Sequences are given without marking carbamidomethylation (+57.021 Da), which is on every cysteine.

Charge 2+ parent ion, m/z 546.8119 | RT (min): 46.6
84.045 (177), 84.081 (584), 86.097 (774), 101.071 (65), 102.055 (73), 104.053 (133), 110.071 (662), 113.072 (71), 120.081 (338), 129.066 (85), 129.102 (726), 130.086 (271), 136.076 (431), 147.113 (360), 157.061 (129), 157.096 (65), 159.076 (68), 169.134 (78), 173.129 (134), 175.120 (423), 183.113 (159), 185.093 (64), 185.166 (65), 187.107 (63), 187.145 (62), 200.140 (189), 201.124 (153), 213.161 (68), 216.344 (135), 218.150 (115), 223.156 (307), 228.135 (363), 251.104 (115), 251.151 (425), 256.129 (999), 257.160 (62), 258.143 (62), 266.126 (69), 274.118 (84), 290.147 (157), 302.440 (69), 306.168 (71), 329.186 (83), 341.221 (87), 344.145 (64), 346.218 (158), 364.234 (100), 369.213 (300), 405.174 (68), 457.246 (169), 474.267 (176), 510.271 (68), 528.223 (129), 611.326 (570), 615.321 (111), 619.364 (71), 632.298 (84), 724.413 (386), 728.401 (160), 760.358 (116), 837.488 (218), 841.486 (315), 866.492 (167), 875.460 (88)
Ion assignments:
  147.113 y1
  218.150 y2
  474.267 y4
  611.326 y5
  306.168 y5 2+
  724.413 y6
  837.488 y7
  157.061 b1
  256.129 b2
  369.213 b3
  129.102 y1-H2O
  130.086 y1-NH3
  200.140 y2-H2O
  201.124 y2-NH3
  129.066 a1
  228.135 a2
  341.221 a3
  185.166 internal VL-CO
  213.161 internal VL
  223.156 internal LH-CO
  251.151 internal LH
  266.126 internal HQ
  364.234 internal LLH
  84.045 Q-NH3 immonium
  84.081 K-NH3 immonium
  86.097 L/I immonium
  101.071 Q immonium
  110.071 H immonium
Matches:
1. [Formyl]-QVLLHQQAK (strong)
Mods: formylation on the N-terminus | Error: +0.5 ppm | Cleavages seen: 7 of 8 | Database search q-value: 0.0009 | Organism: Homo sapiens | Observed mass: 1091.609 Da | Order taken from the database: none

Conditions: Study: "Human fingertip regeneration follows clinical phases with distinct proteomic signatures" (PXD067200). The biological source of the sample is Homo sapiens. Conditions of this sample: material: wound fluid; clinical group: fingertip amputation wound; treatment: silicone finger cap. The protein sample was treated with trypsin for digestion. Analysis was carried out on Q Exactive HF.